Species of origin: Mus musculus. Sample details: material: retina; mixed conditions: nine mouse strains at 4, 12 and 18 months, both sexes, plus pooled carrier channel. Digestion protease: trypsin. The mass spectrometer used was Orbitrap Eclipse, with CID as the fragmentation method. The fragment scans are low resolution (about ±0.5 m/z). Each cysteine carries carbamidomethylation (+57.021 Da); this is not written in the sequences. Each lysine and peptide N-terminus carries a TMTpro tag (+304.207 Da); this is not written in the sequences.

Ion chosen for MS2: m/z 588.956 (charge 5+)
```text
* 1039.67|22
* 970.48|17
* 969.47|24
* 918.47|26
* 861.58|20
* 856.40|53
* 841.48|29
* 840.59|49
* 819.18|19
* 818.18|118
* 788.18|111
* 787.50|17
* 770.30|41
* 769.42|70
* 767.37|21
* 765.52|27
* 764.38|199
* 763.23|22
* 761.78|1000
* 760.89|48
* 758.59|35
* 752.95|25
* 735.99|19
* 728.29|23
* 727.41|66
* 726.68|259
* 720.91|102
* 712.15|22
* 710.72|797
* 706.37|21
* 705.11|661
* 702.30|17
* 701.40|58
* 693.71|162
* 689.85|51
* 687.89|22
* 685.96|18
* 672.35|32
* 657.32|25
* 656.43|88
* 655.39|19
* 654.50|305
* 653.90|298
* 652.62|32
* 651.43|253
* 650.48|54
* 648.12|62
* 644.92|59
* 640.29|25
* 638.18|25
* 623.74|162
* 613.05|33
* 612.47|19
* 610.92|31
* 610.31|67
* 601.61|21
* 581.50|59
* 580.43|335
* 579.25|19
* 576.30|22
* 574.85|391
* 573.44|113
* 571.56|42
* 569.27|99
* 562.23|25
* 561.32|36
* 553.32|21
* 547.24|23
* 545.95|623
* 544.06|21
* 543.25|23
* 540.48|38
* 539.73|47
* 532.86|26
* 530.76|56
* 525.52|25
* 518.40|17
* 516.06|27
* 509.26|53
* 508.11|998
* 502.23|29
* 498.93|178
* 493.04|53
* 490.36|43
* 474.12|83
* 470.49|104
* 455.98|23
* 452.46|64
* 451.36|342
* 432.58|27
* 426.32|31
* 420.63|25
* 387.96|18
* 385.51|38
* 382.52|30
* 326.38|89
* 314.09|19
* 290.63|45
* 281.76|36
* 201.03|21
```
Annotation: 451.36 y1 +K, 580.43 y2 +E, 651.43 y3 +A, 326.38 y3(2+), 764.38 y4 +L, 653.90 y10(2+), 710.72 y11(2+) +I, 705.11 b7(2+), 761.78 b8(2+) +I, 818.18 b9(2+) +I, 452.46 y1+i, 581.50 y2+i, 652.62 y3+i, 765.52 y4+i
Top hit: KLELSDNIISGGLEVLAEK
Est. probability: 99%
Modified residues: only the fixed ones | Theoretical neutral mass: 2939.7365 Da | Intensity explained: 41% | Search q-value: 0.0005 | Protein's organism: Mus musculus | Neutral mass: 2939.744 Da